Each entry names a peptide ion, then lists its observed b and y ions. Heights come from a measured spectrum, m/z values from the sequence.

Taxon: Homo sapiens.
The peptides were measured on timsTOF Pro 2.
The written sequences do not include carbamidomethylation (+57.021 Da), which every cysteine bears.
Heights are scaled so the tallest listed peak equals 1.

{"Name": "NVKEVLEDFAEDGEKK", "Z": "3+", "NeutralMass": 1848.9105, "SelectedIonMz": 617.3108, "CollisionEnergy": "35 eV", "mz": [275.208,353.174,404.250,461.272,462.227,471.256,519.741,570.325,576.299,584.262,640.804,683.409,705.341,754.859,776.378,812.451,818.907,868.441,923.447,927.478,1038.474,1074.547,1145.584,1167.516], "y": [0.319,0.314,0.548,0.346,0.319,0.883,0.388,0.367,0.596,0.739,0.255,0.484,1.000,0.292,0.606,0.133,0.473,0.420,0.372,0.271,0.154,0.287,0.122,0.255], "label": ["y2","y6++","y3","y4","y8++","b4","y9++","b5","y5","y10++","y11++","b6","y6","y13++","y7","b7","y14++","y15++","y8","b8","y9","b9","b10","y10"]}

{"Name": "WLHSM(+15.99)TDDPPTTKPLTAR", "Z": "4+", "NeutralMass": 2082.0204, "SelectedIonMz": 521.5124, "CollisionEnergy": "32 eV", "mz": [437.230,444.189,460.288,492.795,501.703,524.262,541.322,557.341,598.835,656.349,671.297,685.436,706.873,772.345,786.483,887.372,887.531,984.584,1002.399,1196.663], "y": [0.161,0.453,0.239,0.333,0.354,0.235,0.337,1.000,0.514,0.284,0.095,0.387,0.313,0.181,0.391,0.206,0.288,0.173,0.041,0.136], "label": ["b3","b7++","y4","y9++","b8++","b4","y10++","y5","y11++","y12++","b5","y6","y13++","b6","y7","b7","y8","y9","b8","y11"]}

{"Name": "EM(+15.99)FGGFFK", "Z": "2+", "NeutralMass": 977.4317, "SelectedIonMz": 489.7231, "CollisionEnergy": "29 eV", "mz": [294.181,441.250,498.271,555.293,685.265,702.361,849.396], "y": [0.337,0.431,0.453,0.917,0.425,1.000,0.193], "label": ["y2","y3","y4","y5","b6","y6","y7"]}

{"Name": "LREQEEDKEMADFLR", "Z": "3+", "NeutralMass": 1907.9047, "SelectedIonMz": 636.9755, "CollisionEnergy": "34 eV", "mz": [435.271,505.260,550.298,579.275,621.336,644.796,656.336,680.314,752.376,785.379,811.362,881.419,900.406,1028.501,1124.541,1288.584], "y": [0.416,0.787,0.697,1.000,0.494,1.000,0.865,0.888,0.292,0.517,0.876,0.517,0.427,0.337,0.562,0.674], "label": ["y3","y8++","y4","b9++","y5","b10++","b5","b11++","y6","b6","b13++","y7","b7","b8","y9","b10"]}

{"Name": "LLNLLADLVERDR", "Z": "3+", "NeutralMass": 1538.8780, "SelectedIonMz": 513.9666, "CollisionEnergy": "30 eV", "mz": [227.175,341.218,543.799,657.362,674.358,713.904,787.442,973.506,1086.590], "y": [0.576,0.542,0.542,0.610,1.000,0.737,0.076,0.186,0.534], "label": ["b2","b3","y9++","y11++","y5","y12++","y6","y8","y9"]}

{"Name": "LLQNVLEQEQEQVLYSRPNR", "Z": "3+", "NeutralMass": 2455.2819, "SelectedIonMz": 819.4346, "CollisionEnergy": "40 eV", "mz": [568.345,695.365,759.887,888.437,944.979,1051.535,1115.564], "y": [0.879,0.845,0.819,1.000,0.483,0.621,0.759], "label": ["b5","y11++","y12++","y14++","y15++","y17++","y18++"]}